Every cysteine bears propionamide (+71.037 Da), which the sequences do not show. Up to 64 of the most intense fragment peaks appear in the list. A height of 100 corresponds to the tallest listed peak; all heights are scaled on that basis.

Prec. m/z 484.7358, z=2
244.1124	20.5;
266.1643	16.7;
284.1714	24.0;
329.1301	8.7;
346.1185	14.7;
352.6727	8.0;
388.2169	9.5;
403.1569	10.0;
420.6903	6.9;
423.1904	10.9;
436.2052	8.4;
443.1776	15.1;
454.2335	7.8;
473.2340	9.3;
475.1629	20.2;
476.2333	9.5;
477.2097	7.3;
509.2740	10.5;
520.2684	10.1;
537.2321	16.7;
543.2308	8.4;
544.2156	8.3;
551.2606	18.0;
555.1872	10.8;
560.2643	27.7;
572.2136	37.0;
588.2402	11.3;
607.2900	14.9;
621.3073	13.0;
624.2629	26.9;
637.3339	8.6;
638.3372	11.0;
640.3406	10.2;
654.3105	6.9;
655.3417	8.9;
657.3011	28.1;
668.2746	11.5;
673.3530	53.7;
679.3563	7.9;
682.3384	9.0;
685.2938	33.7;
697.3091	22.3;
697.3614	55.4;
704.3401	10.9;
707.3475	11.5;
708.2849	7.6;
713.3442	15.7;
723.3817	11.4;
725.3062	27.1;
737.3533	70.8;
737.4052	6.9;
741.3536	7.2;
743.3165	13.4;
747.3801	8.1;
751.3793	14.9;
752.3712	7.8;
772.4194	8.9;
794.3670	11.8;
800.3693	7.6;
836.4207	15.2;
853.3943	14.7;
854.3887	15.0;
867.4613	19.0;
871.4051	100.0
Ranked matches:
1) PCGNELHK | confident, 99%
Molecular formula: C40H65N13O13S | Monoisotopic mass: 967.4546 Da | Intensity explained: 42% | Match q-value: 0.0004 | Stretches of unproven order: H7-K8
Fragment annotation:
244.1124	20.5 a2;
266.1643	16.7 ?;
284.1714	24.0 y2;
329.1301	8.7 b3;
346.1185	14.7 int CGN;
352.6727	8.0 ?;
388.2169	9.5 ?;
403.1569	10.0 ?;
420.6903	6.9 ?;
423.1904	10.9 ?;
436.2052	8.4 y7++;
443.1776	15.1 b4;
454.2335	7.8 ?;
473.2340	9.3 ?;
475.1629	20.2 int CGNE;
476.2333	9.5 ?;
477.2097	7.3 ?;
509.2740	10.5 y4-NH3;
520.2684	10.1 ?;
537.2321	16.7 ?;
543.2308	8.4 ?;
544.2156	8.3 a5;
551.2606	18.0 ?;
555.1872	10.8 b5-NH3;
560.2643	27.7 ?;
572.2136	37.0 b5;
588.2402	11.3 ?;
607.2900	14.9 ?;
621.3073	13.0 ?;
624.2629	26.9 ?;
637.3339	8.6 ?;
638.3372	11.0 ?;
640.3406	10.2 y5;
654.3105	6.9 ?;
655.3417	8.9 ?;
657.3011	28.1 a6;
668.2746	11.5 b6-NH3;
673.3530	53.7 ?;
679.3563	7.9 y6-H2O;
682.3384	9.0 ?;
685.2938	33.7 b6;
697.3091	22.3 ?;
697.3614	55.4 y6;
704.3401	10.9 ?;
707.3475	11.5 ?;
708.2849	7.6 ?;
713.3442	15.7 ?;
723.3817	11.4 ?;
725.3062	27.1 ?;
737.3533	70.8 ?;
737.4052	6.9 ?;
741.3536	7.2 ?;
743.3165	13.4 ?;
747.3801	8.1 ?;
751.3793	14.9 ?;
752.3712	7.8 ?;
772.4194	8.9 ?;
794.3670	11.8 ?;
800.3693	7.6 ?;
836.4207	15.2 ?;
853.3943	14.7 y7-H2O;
854.3887	15.0 y7-NH3;
867.4613	19.0 ?;
871.4051	100.0 y7

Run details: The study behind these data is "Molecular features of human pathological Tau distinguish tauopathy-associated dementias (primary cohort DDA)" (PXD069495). The origin of the sample is Homo sapiens. Experimental condition: material: cerebral cortex; clinical group: chronic traumatic encephalopathy; extract: sarkosyl-insoluble fraction. Digestion enzyme: trypsin. MS/MS acquired on timsTOF Pro.